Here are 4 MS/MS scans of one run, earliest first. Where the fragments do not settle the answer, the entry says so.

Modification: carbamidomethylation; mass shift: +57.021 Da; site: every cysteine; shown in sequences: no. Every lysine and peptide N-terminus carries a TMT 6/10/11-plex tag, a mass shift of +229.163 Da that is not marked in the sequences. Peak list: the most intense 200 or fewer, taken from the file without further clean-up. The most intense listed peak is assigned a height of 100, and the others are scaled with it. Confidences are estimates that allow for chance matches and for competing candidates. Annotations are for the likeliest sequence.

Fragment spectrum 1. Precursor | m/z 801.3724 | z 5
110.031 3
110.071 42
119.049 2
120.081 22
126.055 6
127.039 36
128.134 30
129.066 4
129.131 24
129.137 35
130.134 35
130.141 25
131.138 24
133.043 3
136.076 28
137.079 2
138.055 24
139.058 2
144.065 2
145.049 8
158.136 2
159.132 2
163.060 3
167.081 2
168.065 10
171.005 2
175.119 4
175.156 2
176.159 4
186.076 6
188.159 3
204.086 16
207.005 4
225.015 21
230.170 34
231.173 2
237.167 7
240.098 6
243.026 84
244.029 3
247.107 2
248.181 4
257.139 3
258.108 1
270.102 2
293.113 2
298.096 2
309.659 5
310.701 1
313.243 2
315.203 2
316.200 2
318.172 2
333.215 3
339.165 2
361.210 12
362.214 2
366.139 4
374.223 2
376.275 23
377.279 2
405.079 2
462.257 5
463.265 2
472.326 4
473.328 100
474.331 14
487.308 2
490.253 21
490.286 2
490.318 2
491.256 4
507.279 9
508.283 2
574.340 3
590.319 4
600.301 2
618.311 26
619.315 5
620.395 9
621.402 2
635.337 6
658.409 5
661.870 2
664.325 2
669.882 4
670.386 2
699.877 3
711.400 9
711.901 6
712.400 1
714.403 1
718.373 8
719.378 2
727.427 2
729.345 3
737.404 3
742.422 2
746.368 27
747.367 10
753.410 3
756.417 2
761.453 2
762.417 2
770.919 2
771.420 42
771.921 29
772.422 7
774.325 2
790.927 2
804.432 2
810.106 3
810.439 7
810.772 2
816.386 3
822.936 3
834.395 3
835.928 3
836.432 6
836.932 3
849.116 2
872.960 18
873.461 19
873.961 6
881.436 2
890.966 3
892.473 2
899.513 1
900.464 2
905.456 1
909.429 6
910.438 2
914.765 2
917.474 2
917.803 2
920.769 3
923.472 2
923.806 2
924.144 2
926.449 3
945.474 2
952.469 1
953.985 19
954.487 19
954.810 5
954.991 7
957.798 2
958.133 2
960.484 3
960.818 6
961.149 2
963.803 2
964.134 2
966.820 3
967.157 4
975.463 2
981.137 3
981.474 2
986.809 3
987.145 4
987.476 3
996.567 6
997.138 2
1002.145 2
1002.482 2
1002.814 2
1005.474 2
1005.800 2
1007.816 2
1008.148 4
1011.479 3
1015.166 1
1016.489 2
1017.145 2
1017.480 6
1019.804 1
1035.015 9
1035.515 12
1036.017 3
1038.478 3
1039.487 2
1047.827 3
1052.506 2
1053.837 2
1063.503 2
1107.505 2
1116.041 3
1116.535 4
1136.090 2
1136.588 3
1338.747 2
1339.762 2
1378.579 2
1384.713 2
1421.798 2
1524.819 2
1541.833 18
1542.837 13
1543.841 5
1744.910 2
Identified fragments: y1 +K at 376.275 | y2 +P at 473.328 | y2²⁺ at 237.167 | y3 +F at 620.395 | y3²⁺ at 310.701 | y11²⁺ at 835.928 | y12²⁺ +L at 892.473 | y13³⁺ +K at 714.403 | y16³⁺ +GTE at 810.106 | b1 +M at 361.210 | b2 +E at 490.253 | b3 +Q at 618.311 | b4 +Q at 746.368 | b5 +Y at 909.429 | b6 +E at 1038.478 | y5-NH3 at 900.464 | y6-NH3²⁺ at 507.279 | b3-H2O at 600.301 | b4-NH3 at 729.345 | b7-H3PO4 at 1107.505 | a1 at 333.215 | a2 at 462.257 | a3 at 590.319 | a4 at 718.373 | a5 at 881.436 | EQ-H2O internal at 240.098 | EQ internal at 258.108 | CH-CO internal at 270.102 | YE internal at 293.113 | CH internal at 298.096 | EK internal at 487.308 | imm. H at 110.071 | imm. F at 120.081 | imm. C(cam) at 133.043 | imm. Y at 136.076 | intact tag at 230.170 | reporter at 128.134 | reporter at 129.131 | reporter at 129.137 | reporter at 130.134 | reporter at 130.141 | reporter at 131.138 | imm. Y 13C at 137.079 | intact tag 13C at 231.173 | b1 13C at 362.214 | y1 13C at 377.279 | a2 13C at 463.265 | y2 13C at 474.331 | b2 13C at 491.256 | b3 13C at 619.315 | y3 13C at 621.402 | a4 13C at 719.378 | b4 13C at 747.367 | y16³⁺ 13C at 810.439 | y16³⁺ 13C2 at 810.772 | y11²⁺ 13C at 836.432 | y11²⁺ 13C2 at 836.932 | b5 13C at 910.438 | b6 13C at 1039.487
Putative peptide: MEQQYES(ph)S(ph)SDGTEKLPEREEICHFPK isolated at M+1 (25%); alternatively MEQQYES(ph)SS(ph)DGTEKLPEREEICHFPK isolated at M+1 (25%); alternatively MEQQYESS(ph)S(ph)DGTEKLPEREEICHFPK isolated at M+1 (15%); alternatively MEQQYES(ph)SSDGT(ph)EKLPEREEICHFPK isolated at M+1 (15%)
Localization is not certain.

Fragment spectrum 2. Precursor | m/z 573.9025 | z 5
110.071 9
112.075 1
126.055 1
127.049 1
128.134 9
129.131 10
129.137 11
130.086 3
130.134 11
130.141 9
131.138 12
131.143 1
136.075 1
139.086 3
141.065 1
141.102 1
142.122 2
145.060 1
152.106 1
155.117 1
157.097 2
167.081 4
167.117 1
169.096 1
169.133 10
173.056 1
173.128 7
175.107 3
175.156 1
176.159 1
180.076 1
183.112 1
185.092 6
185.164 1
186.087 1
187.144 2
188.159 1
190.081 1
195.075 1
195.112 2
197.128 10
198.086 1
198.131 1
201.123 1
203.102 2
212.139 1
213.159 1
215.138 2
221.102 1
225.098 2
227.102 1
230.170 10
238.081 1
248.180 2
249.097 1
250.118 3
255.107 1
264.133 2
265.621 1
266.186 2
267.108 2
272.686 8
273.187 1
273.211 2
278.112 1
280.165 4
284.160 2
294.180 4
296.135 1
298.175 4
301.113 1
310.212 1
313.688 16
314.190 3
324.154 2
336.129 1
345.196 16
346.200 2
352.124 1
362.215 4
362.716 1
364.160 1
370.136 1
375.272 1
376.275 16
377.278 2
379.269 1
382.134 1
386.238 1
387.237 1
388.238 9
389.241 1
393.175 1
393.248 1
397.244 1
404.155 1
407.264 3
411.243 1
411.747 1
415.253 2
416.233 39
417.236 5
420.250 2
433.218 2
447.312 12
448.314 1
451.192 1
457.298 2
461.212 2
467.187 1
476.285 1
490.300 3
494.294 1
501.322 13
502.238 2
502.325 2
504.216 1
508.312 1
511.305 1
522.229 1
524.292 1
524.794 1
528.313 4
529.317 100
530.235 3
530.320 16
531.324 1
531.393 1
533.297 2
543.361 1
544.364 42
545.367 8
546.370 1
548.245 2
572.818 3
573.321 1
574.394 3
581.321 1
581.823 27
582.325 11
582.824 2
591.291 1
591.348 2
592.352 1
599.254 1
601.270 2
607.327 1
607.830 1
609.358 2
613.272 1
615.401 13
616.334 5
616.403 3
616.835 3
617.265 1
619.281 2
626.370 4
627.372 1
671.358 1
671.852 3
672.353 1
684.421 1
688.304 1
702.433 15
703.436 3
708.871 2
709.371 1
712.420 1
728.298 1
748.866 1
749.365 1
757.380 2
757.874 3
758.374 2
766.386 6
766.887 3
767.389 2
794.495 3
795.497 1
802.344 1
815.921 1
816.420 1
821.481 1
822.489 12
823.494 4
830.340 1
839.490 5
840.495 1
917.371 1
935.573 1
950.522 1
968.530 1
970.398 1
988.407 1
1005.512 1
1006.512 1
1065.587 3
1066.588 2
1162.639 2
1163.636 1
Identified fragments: none
Putative peptide: no confident match

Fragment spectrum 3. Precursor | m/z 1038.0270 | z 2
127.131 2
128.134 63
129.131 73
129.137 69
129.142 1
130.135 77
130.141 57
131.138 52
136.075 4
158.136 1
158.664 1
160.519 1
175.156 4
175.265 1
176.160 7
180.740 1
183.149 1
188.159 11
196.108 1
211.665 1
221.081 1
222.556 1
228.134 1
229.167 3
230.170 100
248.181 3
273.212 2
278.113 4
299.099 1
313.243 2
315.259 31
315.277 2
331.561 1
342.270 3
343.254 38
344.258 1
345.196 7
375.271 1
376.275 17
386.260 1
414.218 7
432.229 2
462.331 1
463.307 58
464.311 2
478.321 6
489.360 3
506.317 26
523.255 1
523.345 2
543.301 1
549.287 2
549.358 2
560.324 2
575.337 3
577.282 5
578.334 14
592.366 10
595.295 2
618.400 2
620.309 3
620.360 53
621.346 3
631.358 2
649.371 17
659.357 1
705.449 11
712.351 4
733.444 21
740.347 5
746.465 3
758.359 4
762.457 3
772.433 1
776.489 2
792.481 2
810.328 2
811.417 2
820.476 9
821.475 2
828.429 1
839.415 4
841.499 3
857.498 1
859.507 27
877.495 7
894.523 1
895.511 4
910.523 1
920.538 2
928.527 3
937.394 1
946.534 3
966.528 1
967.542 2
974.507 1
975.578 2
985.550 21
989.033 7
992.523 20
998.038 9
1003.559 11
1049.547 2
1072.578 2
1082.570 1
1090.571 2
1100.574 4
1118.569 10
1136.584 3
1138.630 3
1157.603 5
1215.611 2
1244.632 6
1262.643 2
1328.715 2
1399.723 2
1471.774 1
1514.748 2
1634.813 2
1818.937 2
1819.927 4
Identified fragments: y1 +K at 376.275 | y2 +S at 463.307 | y3 +D at 578.334 | y4 +A at 649.371 | y5 +L at 762.457 | y6 +P at 859.507 | y7 +S at 946.534 | y8 +G at 1003.559 | b1 +I at 343.254 | b2 +Y at 506.317 | b3 +N at 620.360 | b4 +I at 733.444 | y3-H2O at 560.324 | y4-H2O at 631.358 | y6-H2O at 841.499 | y7-H2O at 928.527 | y8-H2O at 985.550 | y9-H2O at 1100.574 | y10-H2O at 1157.603 | y11-H3PO4 at 1244.632 | y14-H3PO4 at 1634.813 | b7-H3PO4 at 974.507 | b10-H3PO4 at 1215.611 | a1 at 315.259 | a2 at 478.321 | a3 at 592.366 | a4 at 705.449 | precursor-H3PO4²⁺ at 989.033 | NI internal at 228.134 | YN internal at 278.113 | imm. Y at 136.075 | intact tag at 230.170 | reporter at 127.131 | reporter at 128.134 | reporter at 129.131 | reporter at 129.137 | reporter at 129.142 | reporter at 130.135 | reporter at 130.141 | reporter at 131.138 | b1 13C at 344.258 | y2 13C at 464.311
Putative peptide: IYNIS(ph)GN(deam)GSPLADSK (90%)

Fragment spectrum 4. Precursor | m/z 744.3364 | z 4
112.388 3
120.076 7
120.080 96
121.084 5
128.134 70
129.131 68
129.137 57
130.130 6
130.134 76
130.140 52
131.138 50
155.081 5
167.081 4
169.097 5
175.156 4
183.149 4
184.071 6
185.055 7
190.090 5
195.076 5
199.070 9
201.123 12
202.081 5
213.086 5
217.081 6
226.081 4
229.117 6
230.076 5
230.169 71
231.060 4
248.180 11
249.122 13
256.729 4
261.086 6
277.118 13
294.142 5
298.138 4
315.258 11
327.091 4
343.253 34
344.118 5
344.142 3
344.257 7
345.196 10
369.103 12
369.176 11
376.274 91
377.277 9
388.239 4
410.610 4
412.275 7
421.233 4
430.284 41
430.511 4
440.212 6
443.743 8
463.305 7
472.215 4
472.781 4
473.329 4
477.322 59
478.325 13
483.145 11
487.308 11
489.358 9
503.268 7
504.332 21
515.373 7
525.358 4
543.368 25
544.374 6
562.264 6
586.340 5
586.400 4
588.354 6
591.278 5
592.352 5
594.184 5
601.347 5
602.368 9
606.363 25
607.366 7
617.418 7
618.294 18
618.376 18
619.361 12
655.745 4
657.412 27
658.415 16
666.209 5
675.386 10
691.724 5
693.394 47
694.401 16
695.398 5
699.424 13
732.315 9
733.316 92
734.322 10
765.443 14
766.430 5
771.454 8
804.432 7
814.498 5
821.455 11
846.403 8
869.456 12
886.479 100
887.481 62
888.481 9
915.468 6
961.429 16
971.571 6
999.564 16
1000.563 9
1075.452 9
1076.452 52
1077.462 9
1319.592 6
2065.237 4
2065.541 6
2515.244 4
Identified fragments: y1 +K at 376.274 | y2 +T at 477.322 | y3 +E at 606.363 | y4 +S at 693.394 | y5 +Q at 821.455 | b1 +L at 343.253 | b2 +S at 430.284 | b3 +L at 543.368 | b4 +N at 657.412 | b5 +N at 771.454 | b6 +D at 886.479 | b7 +I at 999.564 | y3-H2O at 588.354 | y4-H2O at 675.386 | y5-NH3 at 804.432 | b2-H2O at 412.275 | b3-H2O at 525.358 | b6-NH3 at 869.456 | a1 at 315.258 | a3 at 515.373 | a7 at 971.571 | SE-H2O internal at 199.070 | SL internal at 201.123 | ND-CO internal at 202.081 | SE internal at 217.081 | DI internal at 229.117 | ND internal at 230.076 | FE-CO internal at 249.122 | FE internal at 277.118 | NND internal at 344.118 | imm. F at 120.080 | intact tag at 230.169 | reporter at 128.134 | reporter at 129.131 | reporter at 129.137 | reporter at 130.130 | reporter at 130.134 | reporter at 130.140 | reporter at 131.138 | imm. F 13C at 121.084 | b1 13C at 344.257 | y1 13C at 377.277 | y2 13C at 478.325 | b3 13C at 544.374 | y3 13C at 607.366 | b4 13C at 658.415 | y4 13C at 694.401 | b6 13C at 887.481 | b6 13C2 at 888.481 | b7 13C at 1000.563
Putative peptide: LSLNNDIFEANS(ph)DS(ph)DQQSETK isolated at M+1 (90%)

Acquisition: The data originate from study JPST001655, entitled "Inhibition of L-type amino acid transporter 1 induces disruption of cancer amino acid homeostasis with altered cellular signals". Taxonomy: Homo sapiens. Sample details: material: biliary tract cancer cells; strain: KKU-213; time: 30 min; extract: Fe(III)-IMAC phosphopeptide enrichment. Enzymatic digestion was performed using trypsin. Acquisition instrument: Q Exactive.